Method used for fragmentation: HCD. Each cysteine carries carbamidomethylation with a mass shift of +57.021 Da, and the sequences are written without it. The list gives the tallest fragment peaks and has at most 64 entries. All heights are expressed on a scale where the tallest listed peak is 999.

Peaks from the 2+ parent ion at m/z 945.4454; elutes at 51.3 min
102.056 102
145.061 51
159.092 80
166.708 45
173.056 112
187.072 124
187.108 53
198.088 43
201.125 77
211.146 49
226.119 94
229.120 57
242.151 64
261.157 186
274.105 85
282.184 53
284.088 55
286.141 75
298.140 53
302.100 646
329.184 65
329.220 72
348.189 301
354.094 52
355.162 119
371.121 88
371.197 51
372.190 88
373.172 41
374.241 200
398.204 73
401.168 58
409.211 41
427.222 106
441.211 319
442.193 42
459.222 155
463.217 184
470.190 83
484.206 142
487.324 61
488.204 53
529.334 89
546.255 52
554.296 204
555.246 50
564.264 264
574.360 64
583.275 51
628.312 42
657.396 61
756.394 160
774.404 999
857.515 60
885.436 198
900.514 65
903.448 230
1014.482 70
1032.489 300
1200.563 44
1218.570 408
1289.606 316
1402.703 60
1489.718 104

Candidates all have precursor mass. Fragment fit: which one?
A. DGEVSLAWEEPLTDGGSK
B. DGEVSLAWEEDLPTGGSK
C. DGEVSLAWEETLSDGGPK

A
The b and y ions that match come to 14 for A, 12 for B and 11 for C.

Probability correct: 99%
Ions assigned:
* 774.404 = y_8+
* 302.100 = b_3+
* 1218.570 = y_11+
* 1289.606 = y_12+
* 348.189 = y_4+
* 1032.489 = y_10+
* 564.264 = y_6+
* 903.448 = y_9+
* 885.436 = y_9-H2O+
* 463.217 = y_5+
* 756.394 = y_8-H2O+
* 187.072 = int. GE
* 173.056 = b_2+
* 427.222 = int. PLTD
* 1489.718 = y_14+
* 102.056 = Imm-E
* 274.105 = a_3+
* 470.190 = b_5-H2O+
* 159.092 = Imm-W
* 201.125 = int. SL
* 286.141 = int. GEV
* 1014.482 = y_10-H2O+
* 1402.703 = y_13+
* 401.168 = b_4+
* 229.120 = int. EV
* 284.088 = b_3-H2O+
* 187.108 = int. VS
* 488.204 = b_5+
* 546.255 = y_6-H2O+
* 145.061 = a_2+
* 583.275 = b_6-H2O+
* 211.146 = int. PL
* 1200.563 = y_11-H2O+
* 373.172 = a_4+